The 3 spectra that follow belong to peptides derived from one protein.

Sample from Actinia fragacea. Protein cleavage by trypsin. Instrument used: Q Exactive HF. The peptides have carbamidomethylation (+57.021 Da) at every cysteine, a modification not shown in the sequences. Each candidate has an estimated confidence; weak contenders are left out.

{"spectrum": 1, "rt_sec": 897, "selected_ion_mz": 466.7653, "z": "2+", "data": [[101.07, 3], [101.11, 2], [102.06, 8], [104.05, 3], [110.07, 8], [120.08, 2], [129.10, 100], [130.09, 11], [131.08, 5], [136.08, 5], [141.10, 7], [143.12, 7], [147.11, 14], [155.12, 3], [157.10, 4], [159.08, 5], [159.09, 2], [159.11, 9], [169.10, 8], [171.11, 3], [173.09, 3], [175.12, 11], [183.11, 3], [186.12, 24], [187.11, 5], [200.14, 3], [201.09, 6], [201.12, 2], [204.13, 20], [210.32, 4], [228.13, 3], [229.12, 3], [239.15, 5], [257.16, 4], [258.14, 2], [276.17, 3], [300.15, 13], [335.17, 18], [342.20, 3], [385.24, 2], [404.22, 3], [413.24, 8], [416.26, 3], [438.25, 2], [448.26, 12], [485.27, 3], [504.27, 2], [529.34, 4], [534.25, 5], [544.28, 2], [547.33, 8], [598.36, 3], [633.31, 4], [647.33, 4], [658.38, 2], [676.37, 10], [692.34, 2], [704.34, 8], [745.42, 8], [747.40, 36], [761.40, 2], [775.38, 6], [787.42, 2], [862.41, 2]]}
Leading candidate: GKAEVLMGK (0.99)
Ion assignments: 101.11 = imm K, 102.06 = imm E, 104.05 = imm M, 129.10 = y1-H2O+, 130.09 = y1-NH3+, 147.11 = y1+, 169.10 = b2-NH3+, 186.12 = b2+, 187.11 = y2-NH3+, 204.13 = y2+, 239.15 = b3-H2O+, 257.16 = b3+, 300.15 = AEV internal, 335.17 = y3+, 342.20 = EVL internal, 413.24 = AEVL internal, 438.25 = y8++, 448.26 = y4+, 485.27 = b5+, 547.33 = y5+, 598.36 = b6+, 676.37 = y6+, 747.40 = y7+
Probable second peptide in the scan: ASAAEDELK/2 at m/z 467.23, with 159.08 = b2+, 504.27 = y4+, 633.31 = y5+, 704.34 = y6+, 775.38 = y7+, 862.41 = y8+

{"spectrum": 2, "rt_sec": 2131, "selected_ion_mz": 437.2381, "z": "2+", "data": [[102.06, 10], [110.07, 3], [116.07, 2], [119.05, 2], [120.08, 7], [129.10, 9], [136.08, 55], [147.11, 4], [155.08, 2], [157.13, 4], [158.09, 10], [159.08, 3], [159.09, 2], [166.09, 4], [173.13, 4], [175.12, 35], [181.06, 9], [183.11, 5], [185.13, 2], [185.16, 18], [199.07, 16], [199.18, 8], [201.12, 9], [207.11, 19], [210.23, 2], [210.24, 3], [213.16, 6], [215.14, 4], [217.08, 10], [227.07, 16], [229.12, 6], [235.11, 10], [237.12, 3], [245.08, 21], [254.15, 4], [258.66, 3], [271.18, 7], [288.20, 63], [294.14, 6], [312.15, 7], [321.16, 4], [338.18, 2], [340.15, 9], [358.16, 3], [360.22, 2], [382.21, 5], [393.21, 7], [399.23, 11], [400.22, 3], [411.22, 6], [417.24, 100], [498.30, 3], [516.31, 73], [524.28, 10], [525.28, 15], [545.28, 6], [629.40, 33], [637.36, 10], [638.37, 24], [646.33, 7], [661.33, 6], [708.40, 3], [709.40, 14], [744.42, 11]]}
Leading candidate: EDLVEIR (0.99)
Ion assignments: 102.06 = a1+, 158.09 = y1-NH3+, 175.12 = y1+, 185.16 = LV-CO internal, 201.12 = DL-CO internal, 213.16 = LV internal, 217.08 = a2+, 227.07 = b2-H2O+, 229.12 = DL internal, 245.08 = b2+, 258.66 = y4++, 271.18 = y2-NH3+, 288.20 = y2+, 340.15 = b3-H2O+, 358.16 = b3+, 399.23 = y3-H2O+, 400.22 = y3-NH3+, 417.24 = y3+, 498.30 = y4-H2O+, 516.31 = y4+, 629.40 = y5+, 744.42 = y6+

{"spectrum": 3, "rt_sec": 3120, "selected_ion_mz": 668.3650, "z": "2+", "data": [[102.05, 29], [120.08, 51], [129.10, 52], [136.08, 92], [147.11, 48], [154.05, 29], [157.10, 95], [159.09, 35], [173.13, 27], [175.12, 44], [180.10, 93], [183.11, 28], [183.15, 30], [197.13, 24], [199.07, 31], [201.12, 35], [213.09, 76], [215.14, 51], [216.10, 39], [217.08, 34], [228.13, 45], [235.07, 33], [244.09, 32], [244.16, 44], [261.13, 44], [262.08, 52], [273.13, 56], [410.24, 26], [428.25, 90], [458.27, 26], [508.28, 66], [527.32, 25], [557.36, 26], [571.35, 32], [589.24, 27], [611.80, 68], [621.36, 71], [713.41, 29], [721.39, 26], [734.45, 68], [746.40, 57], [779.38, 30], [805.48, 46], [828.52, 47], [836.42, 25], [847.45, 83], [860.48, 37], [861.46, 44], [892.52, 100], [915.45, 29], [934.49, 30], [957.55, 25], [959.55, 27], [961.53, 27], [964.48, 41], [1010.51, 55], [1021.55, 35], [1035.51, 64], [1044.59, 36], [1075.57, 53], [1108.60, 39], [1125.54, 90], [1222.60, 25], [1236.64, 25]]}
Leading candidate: VGASESALLTM[+15.9949]LK (0.99)
Ion assignments: 102.05 = imm E, 129.10 = a2+, 147.11 = y1+, 157.10 = b2+, 216.10 = GAS internal, 228.13 = b3+, 508.28 = y4+, 557.36 = y5-CH4SO+, 621.36 = y5+, 734.45 = y6+, 805.48 = y7+, 828.52 = y8-CH4SO+, 892.52 = y8+, 957.55 = y9-CH4SO+, 1021.55 = y9+, 1044.59 = y10-CH4SO+, 1108.60 = y10+, 1236.64 = y12+

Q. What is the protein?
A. 60S acidic ribosomal protein P0 (LOC116299765, A0A6P8IEL0, Actinia tenebrosa).

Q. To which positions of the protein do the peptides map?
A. GKAEVLMGK (49-57), EDLVEIR (93-99), VGASESALLTMLK (167-179).

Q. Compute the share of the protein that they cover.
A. Covered: 29 of 317 residues = 9%.